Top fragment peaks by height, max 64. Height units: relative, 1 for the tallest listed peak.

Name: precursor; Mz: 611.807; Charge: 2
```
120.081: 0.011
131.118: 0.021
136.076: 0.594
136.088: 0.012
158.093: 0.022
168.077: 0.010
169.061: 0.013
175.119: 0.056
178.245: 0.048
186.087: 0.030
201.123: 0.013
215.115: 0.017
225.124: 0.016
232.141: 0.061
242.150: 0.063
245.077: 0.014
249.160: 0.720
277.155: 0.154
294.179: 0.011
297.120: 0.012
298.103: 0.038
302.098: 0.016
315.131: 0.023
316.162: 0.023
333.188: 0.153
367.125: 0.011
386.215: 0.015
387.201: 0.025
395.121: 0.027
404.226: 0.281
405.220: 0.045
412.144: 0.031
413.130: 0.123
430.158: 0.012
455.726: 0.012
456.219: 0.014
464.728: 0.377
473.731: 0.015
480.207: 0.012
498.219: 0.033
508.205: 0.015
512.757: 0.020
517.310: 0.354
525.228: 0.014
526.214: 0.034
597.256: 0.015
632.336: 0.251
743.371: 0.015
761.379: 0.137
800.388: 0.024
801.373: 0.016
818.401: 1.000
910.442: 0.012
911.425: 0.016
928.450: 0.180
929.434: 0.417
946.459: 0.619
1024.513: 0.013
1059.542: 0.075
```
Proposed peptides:
1) YLQGEDLATGR [0.99]
PTMs: none
Elemental formula: C52H83N15O19
Monoisotopic mass: 1221.5990 Da
Explained intensity: 90%
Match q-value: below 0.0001
From protein: 4Fe-4S ferredoxin, iron-sulfur binding protein (Moth_1194, Q2RJ81)
Precursor neutral mass: 1221.599 Da
Assignments:
ion	m/z
y8	818.401
a2	249.160
y9	946.459
imm. Y	136.076
y9-NH3	929.434
y9-H2O^2	464.728
y5	517.310
y4	404.226
y6	632.336
y9-H2O	928.450
b2	277.155
y3	333.188
y7	761.379
y10	1059.542
int LQ	242.150
y2	232.141
y1	175.119
int QG	186.087
b3-H2O	387.201
y8-H2O	800.388
int QGE	315.131
y3-NH3	316.162
y1-NH3	158.093
y2-NH3	215.115
b7-H2O	801.373
int GED	302.098
y7-H2O	743.371
y4-H2O	386.215
y9^2	473.731
int ED	245.077
int QGE-H2O	297.120
int QGED	430.158

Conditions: Derived from Moorella thermoacetica ATCC 39073. Sample conditions: strain: ATCC 39073. The protease used was trypsin. Fragmentation was carried out by HCD, with Orbitrap Fusion Lumos as the instrument.